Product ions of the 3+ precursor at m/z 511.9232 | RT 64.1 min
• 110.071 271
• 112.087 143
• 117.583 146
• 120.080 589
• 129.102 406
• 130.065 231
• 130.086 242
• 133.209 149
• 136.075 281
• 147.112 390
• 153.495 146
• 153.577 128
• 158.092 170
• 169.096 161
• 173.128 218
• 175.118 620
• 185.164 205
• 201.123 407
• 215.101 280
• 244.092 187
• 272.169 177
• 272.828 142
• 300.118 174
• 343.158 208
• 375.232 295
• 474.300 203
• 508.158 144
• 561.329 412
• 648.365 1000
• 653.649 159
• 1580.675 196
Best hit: VDQPSDMLSSVTVR, confident
Formula: C63H108N18O24S | Calculated mass: 1532.7505 Da | Error: -1.7 ppm | Intensity explained: 41% | Protein: RNA polymerase, sigma-54 (Sigma N) factor (rpoN, A0A0K2G9L8) | Residues: 433-446 | Species: Nitrospira moscoviensis
Fragment annotation: 175.118 -> y1; 375.232 -> y3; 474.300 -> y4; 561.329 -> y5; 648.365 -> y6; 215.101 -> b2; 343.158 -> b3; 158.092 -> y1-NH3; 300.118 -> int PSD; 112.087 -> immonium R-NH3

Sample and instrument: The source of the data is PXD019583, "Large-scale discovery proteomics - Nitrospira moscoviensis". Sample source (organism): Nitrospira moscoviensis. Proteolysis: trypsin. Spectrometer: Q Exactive.